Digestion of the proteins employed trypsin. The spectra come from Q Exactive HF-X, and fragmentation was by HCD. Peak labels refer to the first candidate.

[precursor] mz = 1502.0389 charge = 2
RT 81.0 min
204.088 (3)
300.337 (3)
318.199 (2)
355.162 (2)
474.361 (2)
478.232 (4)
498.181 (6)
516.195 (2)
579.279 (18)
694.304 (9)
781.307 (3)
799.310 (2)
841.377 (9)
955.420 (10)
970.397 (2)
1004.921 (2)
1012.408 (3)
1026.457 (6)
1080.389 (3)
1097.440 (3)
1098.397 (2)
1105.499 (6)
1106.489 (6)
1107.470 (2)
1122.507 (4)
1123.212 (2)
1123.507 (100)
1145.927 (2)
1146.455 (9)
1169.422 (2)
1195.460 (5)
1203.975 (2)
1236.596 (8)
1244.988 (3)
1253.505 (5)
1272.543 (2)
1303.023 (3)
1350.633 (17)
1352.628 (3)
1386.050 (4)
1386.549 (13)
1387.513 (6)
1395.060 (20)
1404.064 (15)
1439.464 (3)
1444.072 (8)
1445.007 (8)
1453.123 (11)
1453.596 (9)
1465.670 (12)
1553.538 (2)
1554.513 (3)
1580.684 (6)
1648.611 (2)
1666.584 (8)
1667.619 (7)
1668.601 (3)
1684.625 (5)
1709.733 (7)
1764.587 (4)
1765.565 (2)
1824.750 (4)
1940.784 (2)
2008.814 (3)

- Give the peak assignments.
  318.199 is y(2)+, 478.232 is y(3)+, 579.279 is y(4)+, 694.304 is y(5)+, 841.377 is y(6)+, 955.420 is y(7)+, 1026.457 is y(8)+, 1123.507 is y(9)+, 1236.596 is y(10)+, 1350.633 is y(11)+, 1465.670 is y(12)+, 1580.684 is y(13)+, 1709.733 is y(14)+, 1824.750 is y(15)+, 970.397 is y(16)++, 516.195 is b(5)+, 1105.499 is y(9)-H2O+, 1106.489 is y(9)-NH3+, 2008.814 is y(17)-H3PO4+, 1004.921 is y(17)-H3PO4++, 1145.927 is y(19)-H3PO4++, 1195.460 is y(20)-H3PO4++, 498.181 is b(5)-H2O+, 799.310 is b(8)-H3PO4+

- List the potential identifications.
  {"EGDVDVS[Phospho]DS[Phospho]DDEDDNLPANFDTC[Carbamidomethyl]HR[Label:13C(6)]": "very high, 99%"}